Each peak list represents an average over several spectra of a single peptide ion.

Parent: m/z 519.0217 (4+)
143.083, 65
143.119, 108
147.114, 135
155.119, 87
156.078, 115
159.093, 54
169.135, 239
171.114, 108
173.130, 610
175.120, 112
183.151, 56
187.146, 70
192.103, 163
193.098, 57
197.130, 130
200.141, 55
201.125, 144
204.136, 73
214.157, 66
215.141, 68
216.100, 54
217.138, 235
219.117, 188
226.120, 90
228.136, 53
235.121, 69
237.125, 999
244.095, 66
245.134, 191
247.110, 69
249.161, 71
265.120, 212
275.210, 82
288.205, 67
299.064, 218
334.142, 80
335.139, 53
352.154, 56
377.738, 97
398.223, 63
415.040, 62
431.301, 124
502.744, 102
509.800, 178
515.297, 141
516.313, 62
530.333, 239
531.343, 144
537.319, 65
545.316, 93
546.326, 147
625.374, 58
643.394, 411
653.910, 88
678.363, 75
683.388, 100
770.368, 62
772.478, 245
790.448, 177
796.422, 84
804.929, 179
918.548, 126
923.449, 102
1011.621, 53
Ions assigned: 147.114 = y1 +K, 275.210 = y2 +K, 431.301 = y4 +GV, 546.326 = y5 +N(deam), 790.448 = y7 +FP, 918.548 = y8 +K, 683.388 = y12 2+, 804.929 = y14 2+ +NE, 265.120 = b2 +TY, 352.154 = b3 +S, 796.422 = y14-NH3 2+, 247.110 = b2-H2O, 334.142 = b3-H2O, 237.125 = a2, 335.139 = int(GNY)
Matches:
* TYSINEGNYIKFPN(deam)GVKK (99%)
Mods: deamidation on N14
Explained intensity: 30%
Source protein: Fructose-1,6-bisphosphatase class 1 (fbp, P0A993)
Position in protein: 202-219

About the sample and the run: The sample under study is from Escherichia coli. Acquired with HCD fragmentation.